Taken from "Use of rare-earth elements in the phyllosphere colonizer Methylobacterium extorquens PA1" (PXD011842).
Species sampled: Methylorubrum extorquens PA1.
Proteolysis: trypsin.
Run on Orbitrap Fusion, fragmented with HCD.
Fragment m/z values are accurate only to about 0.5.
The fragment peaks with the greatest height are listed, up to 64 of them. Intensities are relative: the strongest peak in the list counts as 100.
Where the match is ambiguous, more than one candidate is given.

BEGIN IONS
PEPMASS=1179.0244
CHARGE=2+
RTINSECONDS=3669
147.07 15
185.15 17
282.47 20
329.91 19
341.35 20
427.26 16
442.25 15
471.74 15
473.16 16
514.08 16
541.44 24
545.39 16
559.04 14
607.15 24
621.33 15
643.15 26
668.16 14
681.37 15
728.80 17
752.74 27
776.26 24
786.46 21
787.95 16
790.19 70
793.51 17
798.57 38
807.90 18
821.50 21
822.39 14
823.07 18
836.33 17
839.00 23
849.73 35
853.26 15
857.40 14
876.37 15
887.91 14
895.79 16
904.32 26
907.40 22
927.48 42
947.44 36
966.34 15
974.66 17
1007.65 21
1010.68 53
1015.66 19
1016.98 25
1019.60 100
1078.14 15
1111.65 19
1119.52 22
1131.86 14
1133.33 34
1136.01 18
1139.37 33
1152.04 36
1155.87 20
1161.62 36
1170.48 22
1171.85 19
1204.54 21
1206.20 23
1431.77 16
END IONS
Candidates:
1. GFDEGGSEPRWPDELPPSGGDR	good
Chemical formula: C101H145N29O37
Monoisotopic mass: 2356.0356 Da
Matched intensity: 26%
Cleavages seen: 6 of 21
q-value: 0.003
Measured neutral mass: 2356.034 Da
Peak labels: 473.16 y5-H2O; 545.39 b6-H2O; 790.19 y14^2; 798.57 y8; 876.37 b9; 927.48 y9; 1010.68 y19-H2O^2; 1019.60 y19^2; 1139.37 y11